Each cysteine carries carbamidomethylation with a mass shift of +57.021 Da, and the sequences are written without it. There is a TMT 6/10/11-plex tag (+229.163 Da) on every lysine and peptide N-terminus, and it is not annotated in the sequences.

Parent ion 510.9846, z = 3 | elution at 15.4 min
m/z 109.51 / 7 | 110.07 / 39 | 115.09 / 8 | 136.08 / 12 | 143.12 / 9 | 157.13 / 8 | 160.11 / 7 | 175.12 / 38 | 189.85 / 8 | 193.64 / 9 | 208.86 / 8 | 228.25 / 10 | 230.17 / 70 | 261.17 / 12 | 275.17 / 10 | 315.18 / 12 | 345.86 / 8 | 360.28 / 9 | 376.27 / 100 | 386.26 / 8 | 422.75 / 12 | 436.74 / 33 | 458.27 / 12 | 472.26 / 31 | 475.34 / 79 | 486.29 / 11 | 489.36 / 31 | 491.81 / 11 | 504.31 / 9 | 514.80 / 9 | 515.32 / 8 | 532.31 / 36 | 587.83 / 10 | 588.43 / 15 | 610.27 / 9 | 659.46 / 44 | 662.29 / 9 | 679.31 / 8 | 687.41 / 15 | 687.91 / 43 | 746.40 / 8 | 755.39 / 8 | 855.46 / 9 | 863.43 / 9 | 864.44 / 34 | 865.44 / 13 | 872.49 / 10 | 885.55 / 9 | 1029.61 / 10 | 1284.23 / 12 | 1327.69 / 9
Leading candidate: RYPPEAIVK
P(correct): 0.99
Modifications: only the fixed ones; Chemical formula: C66[13C]8H121N15[15N]2O17; Monoisotopic mass: 1529.9335 Da; Mass error: -1.0 ppm; Share of listed intensity explained: 52%
Explained peaks: imm Y 136.08, b1^2 193.64, tag ion 230.17, b2^2 275.17, b3-17^2 315.18, y1 376.27, b1 386.26, b5^2 436.74, b6^2 472.26, y2 475.34, y7^2 491.81, b2-17 532.31, y3 588.43, y4 659.46, b5-17 855.46, b5 872.49, y6 885.55

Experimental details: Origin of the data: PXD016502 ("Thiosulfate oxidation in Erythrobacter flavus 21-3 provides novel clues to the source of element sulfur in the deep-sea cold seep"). Sample: Qipengyuania flava. Sample conditions: strain: 21-3; genome: CP032228; material: cells; genotype: wild type; medium: 2216E marine broth in artificial seawater. The protein sample was treated with trypsin for digestion. Mass spectrometer Q Exactive Plus, fragmentation HCD.